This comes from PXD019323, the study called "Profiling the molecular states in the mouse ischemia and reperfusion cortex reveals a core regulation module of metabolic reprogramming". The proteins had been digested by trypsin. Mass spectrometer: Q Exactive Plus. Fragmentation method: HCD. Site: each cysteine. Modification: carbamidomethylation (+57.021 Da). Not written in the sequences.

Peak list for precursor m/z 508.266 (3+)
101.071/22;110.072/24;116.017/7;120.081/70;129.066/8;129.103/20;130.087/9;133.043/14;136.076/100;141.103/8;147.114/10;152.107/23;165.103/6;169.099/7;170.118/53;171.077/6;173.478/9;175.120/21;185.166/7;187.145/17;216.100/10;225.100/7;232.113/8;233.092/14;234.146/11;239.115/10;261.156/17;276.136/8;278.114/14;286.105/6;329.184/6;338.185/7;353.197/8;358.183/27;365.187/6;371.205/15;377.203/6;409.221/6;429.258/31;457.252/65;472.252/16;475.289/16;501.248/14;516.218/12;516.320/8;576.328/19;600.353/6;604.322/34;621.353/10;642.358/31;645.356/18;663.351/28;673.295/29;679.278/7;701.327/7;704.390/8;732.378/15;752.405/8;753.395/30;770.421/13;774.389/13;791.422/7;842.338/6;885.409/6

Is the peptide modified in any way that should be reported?
Yes: hydroxyisobutyrylation on K10.

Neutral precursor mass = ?
1521.776 Da. Working: subtract the proton mass 1.00728 from the m/z, then multiply by 3.

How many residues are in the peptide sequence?
Residues: 12.

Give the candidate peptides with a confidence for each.
RNSVFQQGMK[+86.0368]NK, 90%

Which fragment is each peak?
101.071 imm Q; 120.081 imm F; 129.103 y1-H2O; 130.087 y1-NH3; 147.114 y1; 261.156 y2; 358.183 b3; 429.258 a4; 457.252 b4; 475.289 y3; 576.328 a5; 604.322 b5; 663.351 y5; 704.390 a6; 732.378 b6; 774.389 y6-NH3